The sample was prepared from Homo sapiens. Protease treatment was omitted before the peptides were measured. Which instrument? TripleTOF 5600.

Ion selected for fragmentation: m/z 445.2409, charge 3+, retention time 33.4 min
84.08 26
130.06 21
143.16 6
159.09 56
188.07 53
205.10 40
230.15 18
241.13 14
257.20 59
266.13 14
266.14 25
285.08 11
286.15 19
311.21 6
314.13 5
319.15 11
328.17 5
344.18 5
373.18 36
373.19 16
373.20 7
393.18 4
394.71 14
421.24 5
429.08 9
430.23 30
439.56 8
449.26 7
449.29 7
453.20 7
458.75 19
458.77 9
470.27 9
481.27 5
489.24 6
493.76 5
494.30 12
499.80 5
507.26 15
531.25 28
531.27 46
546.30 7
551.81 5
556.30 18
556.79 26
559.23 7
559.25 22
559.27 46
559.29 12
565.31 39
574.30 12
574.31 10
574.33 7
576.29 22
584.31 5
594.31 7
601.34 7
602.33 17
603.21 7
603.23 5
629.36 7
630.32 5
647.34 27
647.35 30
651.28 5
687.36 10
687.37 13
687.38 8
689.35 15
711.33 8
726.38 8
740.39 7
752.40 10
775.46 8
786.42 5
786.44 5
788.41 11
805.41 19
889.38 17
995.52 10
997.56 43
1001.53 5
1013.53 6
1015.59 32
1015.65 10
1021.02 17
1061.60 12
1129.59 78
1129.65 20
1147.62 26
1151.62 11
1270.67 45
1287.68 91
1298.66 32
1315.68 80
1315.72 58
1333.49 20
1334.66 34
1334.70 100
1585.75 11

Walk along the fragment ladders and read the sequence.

Precursor m/z 445.2409 at 3+ works out to 1332.701 Da neutral mass.

y series read C-terminus first; origin at water plus a proton (19.018):
y1 205.10: +186.08 = W
y? 546.30: +341.20 = residues left unassigned
y? 647.35: +101.05 = T
Whole peptide (MH+) minus the last y ion: 686.36 = residues left unassigned

Series: b; read from: N-terminus; start: a proton (1.007):
b2 286.15: +285.14 = maybe E + R, or V + W; order not shown
b3 373.19: +87.04 = S
b4 559.25: +186.06 = W
b5 687.36: +128.11 = K
b6 788.41: +101.05 = T
b8 1015.59: +227.18 = maybe K + V; order not shown
Step from the final b ion to the whole peptide (MH+ - H2O): 300.11 = maybe H + Y, or N + W; order not shown

Joining the ladders at b 1015.59 and y 205.10: 114.03 = N

Result: [285.14 Da]SWKT[227.18 Da]NW, incomplete where a mass is shown.

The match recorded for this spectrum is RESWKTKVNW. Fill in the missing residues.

285.14: RE, 285.144 by calculation
227.18: KV, 227.163 by calculation
The whole peptide comes to 1332.694 Da, against 1332.701 measured.

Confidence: 99%
Ion assignments: 84.08: immonium K-NH3, 159.09: immonium W, 205.10: y1, 286.15: b2, 344.18: b5 2+, 373.19: b3, 394.71: b6 2+, 439.56: parent-NH3 3+, 458.75: b7 2+, 481.27: y7 2+, 531.25: internal-ESWK, 546.30: y4, 556.30: b9-H2O 2+, 556.79: b9-NH3 2+, 559.25: b4, 565.31: b9 2+, 630.32: y5-NH3, 647.35: y5, 687.36: b5, 788.41: b6, 997.56: b8-H2O, 1015.59: b8, 1129.59: b9